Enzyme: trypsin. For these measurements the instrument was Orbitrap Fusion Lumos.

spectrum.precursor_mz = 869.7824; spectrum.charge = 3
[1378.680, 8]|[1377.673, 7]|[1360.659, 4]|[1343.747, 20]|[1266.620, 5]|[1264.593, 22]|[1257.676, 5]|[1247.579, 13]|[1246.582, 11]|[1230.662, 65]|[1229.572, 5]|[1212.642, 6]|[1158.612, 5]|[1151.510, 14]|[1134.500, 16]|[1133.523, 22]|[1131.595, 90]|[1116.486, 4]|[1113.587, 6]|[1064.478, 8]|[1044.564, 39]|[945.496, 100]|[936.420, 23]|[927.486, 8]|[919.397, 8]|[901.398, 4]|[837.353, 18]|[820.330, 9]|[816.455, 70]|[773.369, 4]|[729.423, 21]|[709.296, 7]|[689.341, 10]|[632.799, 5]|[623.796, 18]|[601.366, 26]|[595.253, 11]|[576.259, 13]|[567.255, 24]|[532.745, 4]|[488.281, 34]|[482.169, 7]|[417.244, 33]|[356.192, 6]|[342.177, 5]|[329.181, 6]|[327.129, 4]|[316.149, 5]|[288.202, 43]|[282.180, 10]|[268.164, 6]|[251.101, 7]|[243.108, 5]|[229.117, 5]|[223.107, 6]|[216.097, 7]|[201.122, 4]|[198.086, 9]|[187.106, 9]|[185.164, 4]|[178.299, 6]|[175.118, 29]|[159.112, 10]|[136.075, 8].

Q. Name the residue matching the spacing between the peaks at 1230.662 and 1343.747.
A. The peaks are 113.085 apart, matching leucine or isoleucine (L/I) with residue mass 113.084.

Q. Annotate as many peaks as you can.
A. y1 +R 175.12; y2 +I 288.20; y3 +E 417.24; y4 +A 488.28; y5 +L 601.37; y6 +Q 729.42; y7 +S 816.46; y8 +E 945.50; y9 +V 1044.56; y10 +S 1131.60; y11 +V 1230.66; y12 +I 1343.75; b2 +YS 251.10; b4 +CQ 482.17; b5 +L 595.25; b6 +N 709.30; b7 +Q 837.35; b8 +V 936.42; b9 +Q 1064.48; b10 +S 1151.51; b11 +L 1264.59; b12 +I 1377.67; y8-H2O 927.49; y10-H2O 1113.59; y11-H2O 1212.64; b7-NH3 820.33; b8-NH3 919.40; b11-H2O 1246.58; b12-NH3 1360.66; a2 223.11; a5 567.26; internal VS-CO 159.11; internal VS 187.11; internal QS-H2O 198.09; internal SL 201.12; internal QS 216.10; internal VE 229.12; internal NQ 243.11; internal SVE 316.15; internal QSL 329.18; internal NQV 342.18; internal QLN 356.19; imm. Y 136.08; b11-H2O+i 1247.58; b12+i 1378.68

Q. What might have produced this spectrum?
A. YSCQLNQVQSLIVSVESQLAEIR
Reliability: 99%

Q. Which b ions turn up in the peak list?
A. b2, b4, b5, b6, b7, b8, b9, b10, b11 and b12.

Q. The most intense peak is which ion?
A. The ion y8 accounts for m/z 945.496: the last 8 residues (ESQLAEIR), charge 1+.

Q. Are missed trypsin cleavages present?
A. There are none.